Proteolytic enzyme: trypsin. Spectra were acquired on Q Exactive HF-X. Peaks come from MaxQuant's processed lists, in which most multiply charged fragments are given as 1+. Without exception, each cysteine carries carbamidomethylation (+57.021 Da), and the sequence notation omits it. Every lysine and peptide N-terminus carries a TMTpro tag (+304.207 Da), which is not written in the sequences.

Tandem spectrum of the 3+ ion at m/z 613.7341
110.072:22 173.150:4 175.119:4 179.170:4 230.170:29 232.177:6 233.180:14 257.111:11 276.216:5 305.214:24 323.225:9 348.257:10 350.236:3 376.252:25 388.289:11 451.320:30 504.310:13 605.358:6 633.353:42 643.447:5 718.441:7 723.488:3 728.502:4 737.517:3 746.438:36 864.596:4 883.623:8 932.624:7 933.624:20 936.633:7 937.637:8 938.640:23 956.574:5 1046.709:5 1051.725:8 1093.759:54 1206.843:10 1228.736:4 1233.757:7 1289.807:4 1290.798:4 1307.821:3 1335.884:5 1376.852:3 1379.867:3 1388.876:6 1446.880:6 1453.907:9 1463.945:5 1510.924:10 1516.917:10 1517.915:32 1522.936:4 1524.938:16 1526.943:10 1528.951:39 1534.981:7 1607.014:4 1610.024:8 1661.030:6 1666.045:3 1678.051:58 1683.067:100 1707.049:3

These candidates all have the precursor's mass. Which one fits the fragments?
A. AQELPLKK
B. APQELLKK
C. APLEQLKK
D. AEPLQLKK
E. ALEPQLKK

A

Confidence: 0.99
Labelled peaks: 1093.759 = y4; 633.353 = b3; 746.438 = b4; 451.320 = y1; 376.252 = b1; 305.214 = tag ion; 504.310 = b2; 1206.843 = y5; 348.257 = a1; 883.623 = y2; 718.441 = a4; 605.358 = a3; 1388.876 = b7; 1335.884 = y6; 956.574 = b6; 643.447 = int PLK; 1463.945 = y7